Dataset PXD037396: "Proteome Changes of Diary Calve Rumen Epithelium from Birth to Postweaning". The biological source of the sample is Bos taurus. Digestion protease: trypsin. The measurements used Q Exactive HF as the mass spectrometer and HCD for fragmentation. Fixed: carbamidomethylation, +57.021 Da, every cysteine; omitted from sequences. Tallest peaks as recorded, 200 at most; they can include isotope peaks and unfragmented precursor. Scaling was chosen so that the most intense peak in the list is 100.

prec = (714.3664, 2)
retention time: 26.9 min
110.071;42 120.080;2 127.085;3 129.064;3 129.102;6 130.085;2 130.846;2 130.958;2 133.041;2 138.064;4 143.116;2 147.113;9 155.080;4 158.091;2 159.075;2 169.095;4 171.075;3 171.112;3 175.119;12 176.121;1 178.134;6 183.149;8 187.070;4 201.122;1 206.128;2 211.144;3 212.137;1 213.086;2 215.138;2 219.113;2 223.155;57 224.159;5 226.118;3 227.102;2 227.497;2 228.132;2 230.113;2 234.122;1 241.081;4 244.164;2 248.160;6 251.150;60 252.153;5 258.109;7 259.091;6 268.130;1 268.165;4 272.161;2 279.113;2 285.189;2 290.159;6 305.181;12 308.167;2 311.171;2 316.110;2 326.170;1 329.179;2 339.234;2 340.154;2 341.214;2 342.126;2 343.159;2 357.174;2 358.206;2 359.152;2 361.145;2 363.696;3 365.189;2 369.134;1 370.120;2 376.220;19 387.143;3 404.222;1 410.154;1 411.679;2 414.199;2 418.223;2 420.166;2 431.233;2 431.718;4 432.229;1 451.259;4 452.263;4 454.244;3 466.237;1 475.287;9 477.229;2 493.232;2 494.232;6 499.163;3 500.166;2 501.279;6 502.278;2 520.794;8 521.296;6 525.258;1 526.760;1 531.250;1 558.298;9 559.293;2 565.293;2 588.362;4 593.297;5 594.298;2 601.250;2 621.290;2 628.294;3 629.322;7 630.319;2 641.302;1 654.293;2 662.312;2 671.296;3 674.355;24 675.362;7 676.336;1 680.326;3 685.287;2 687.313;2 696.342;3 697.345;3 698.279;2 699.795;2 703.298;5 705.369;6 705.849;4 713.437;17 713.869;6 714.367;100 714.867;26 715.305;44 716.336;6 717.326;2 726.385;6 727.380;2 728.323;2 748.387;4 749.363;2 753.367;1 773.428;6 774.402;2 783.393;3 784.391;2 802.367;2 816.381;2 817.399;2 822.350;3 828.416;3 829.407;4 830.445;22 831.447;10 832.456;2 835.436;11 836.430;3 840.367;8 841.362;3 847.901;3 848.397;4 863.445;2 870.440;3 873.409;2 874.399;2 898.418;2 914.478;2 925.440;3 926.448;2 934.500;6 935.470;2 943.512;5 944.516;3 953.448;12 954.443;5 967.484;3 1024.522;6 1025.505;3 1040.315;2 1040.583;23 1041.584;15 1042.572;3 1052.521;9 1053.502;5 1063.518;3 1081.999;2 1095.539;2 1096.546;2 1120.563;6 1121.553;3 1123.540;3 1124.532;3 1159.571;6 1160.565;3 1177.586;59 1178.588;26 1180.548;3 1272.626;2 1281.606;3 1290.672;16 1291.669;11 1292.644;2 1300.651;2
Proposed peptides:
- HLGGEVSCLVAGTK (confidence 99%)
PTMs: only the fixed ones
Chemical formula: C60H102N18O20S
Theoretical neutral mass: 1426.7238 Da
Mass error: -3.9 ppm
Share of listed intensity explained: 52%
Measured neutral mass: 1426.718 Da
Order taken from the database: S7-C8
Interpreted peaks: y1 147.113 | y2 248.160 | y3 305.181 | y4 376.220 | y5 475.287 | y8 835.436 | y8++ 418.223 | y9 934.500 | y11 1120.563 | y12 1177.586 | y13 1290.672 | b2 251.150 | b3 308.167 | b4 365.189 | b5 494.232 | b6 593.297 | b8 840.367 | b9 953.448 | b9++ 477.229 | b10 1052.521 | b10++ 526.760 | y1-H2O 129.102 | y1-NH3 130.085 | y4-H2O 358.206 | y12-H2O 1159.571 | b3-H2O 290.159 | b8-H2O 822.350 | b8-H2O++ 411.679 | a2 223.155 | a5 466.237 | a10 1024.522 | prec-H2O++ 705.369 | prec-NH3++ 705.849 | prec++ 714.367 | internal AG 129.064 | internal LG-CO 143.116 | internal GT 159.075 | internal LG 171.112 | internal GE 187.070 | internal LGG 228.132 | internal AGT 230.113 | internal VAGT 329.179 | internal GGEV 343.159 | internal LGGE 357.174 | imm(H) 110.071 | imm(C(cam)) 133.041 | a2 isotope 224.159 | b2 isotope 252.153 | b6 isotope 594.298 | prec++ isotope 714.867 | b9 isotope 954.443 | y12-H2O isotope 1160.565 | y12 isotope 1178.588 | y13 isotope 1291.669